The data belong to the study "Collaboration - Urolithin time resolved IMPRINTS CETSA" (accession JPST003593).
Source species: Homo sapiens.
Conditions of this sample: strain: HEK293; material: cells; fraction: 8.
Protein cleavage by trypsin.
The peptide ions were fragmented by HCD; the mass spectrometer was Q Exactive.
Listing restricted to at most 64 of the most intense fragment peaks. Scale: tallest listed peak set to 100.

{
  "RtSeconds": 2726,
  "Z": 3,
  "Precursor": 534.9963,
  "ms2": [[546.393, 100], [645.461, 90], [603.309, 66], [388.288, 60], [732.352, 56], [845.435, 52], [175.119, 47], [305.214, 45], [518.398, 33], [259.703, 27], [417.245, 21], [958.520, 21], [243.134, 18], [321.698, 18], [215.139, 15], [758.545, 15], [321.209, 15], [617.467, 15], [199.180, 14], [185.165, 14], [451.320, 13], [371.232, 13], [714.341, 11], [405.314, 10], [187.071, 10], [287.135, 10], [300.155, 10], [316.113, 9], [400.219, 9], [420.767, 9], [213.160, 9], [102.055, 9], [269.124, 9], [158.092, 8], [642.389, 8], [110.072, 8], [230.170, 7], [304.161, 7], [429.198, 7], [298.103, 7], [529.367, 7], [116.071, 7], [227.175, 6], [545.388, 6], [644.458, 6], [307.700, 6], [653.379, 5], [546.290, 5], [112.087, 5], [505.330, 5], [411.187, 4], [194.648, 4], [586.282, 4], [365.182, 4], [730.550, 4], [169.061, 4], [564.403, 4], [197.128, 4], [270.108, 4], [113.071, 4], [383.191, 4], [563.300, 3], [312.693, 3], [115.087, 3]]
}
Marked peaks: imm(E) = 102.055 | imm(R-17) = 112.087 | y1-17 = 158.092 | internal EG-18 = 169.061 | y1 = 175.119 | internal LV-28 = 185.165 | internal EG = 187.071 | internal IL-28 = 199.180 | internal LV = 213.160 | internal LE-28 = 215.139 | internal IL = 227.175 | internal LE = 243.134 | y2-17 = 287.135 | internal EGE-18 = 298.103 | internal LEG = 300.155 | y2 = 304.161 | intact tag = 305.214 | internal EGE = 316.113 | y3-17 = 400.219 | a1 = 405.314 | y3 = 417.245 | internal LEGE = 429.198 | a2 = 518.398 | b2-17 = 529.367 | y4 = 546.290 | b2 = 546.393 | y5-17 = 586.282 | y5 = 603.309 | a3 = 617.467 | b3 = 645.461 | y6-18 = 714.341 | a4 = 730.550 | y6 = 732.352 | b4 = 758.545 | y7 = 845.435 | y8 = 958.520
Likeliest peptide: K(+304.21)LVILEGELER - 75%; alternatively (+304.21)-KLVILEGELER - 20%
Measured neutral mass: 1601.967 Da